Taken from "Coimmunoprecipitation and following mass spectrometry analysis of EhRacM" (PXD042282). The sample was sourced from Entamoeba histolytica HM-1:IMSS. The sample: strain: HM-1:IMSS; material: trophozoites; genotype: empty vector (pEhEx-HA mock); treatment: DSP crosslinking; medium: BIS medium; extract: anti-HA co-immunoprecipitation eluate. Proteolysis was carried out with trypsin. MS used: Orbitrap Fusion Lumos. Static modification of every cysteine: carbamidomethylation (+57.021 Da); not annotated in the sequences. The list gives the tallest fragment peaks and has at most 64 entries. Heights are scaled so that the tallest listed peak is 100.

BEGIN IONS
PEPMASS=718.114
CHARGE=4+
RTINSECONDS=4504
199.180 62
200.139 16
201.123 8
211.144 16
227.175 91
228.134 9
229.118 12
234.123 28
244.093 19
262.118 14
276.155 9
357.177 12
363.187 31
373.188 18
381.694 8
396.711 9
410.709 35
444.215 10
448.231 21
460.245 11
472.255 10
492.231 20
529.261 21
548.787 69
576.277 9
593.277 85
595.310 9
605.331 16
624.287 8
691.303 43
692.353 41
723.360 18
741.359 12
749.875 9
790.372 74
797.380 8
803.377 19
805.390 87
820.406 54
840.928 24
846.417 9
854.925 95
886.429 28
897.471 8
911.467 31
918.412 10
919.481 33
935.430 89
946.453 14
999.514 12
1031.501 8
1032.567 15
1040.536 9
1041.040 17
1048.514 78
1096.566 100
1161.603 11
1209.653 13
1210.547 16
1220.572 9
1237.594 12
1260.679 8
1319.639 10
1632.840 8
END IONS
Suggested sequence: NFKGEDVPVGGHPFQVIIDQVTESEK
ID confidence: 0.99
Formula: C128H197N33O42
Calculated monoisotopic mass: 2868.4294 Da
Explained intensity: 69%
Backbone bonds with an ion: 16 of 25
From protein: Filamin 2, putative (EHI_104630, C4LZ72)
Protein positions: 592-617
Taxon: Entamoeba histolytica
Order taken from the database: N1-F2, K3-E5, V9-H12, P13-F14, Q20-V21, E25-K26
Fragment matches: {"199.180": "int II-CO", "200.139": "int QV-CO", "201.123": "int VT", "227.175": "int II", "228.134": "int QV", "229.118": "int ID", "234.123": "a2", "244.093": "int DQ", "262.118": "b2", "276.155": "y2", "357.177": "int IDQ", "363.187": "y3", "373.188": "b3-NH3", "410.709": "y7^2", "444.215": "b8^2", "448.231": "int PVGGH", "472.255": "int PFQV", "492.231": "y4", "576.277": "b5", "593.277": "y5", "691.303": "b6", "741.359": "b14^2", "790.372": "b7", "803.377": "y7-NH3", "805.390": "b15^2", "820.406": "y7", "846.417": "b16-NH3^2", "854.925": "b16^2", "911.467": "b17^2", "918.412": "y8-NH3", "935.430": "y8", "1040.536": "y19^2", "1041.040": "y19^2 M+1", "1048.514": "y9", "1161.603": "y10", "1220.572": "b12-NH3", "1237.594": "b12", "1632.840": "y14"}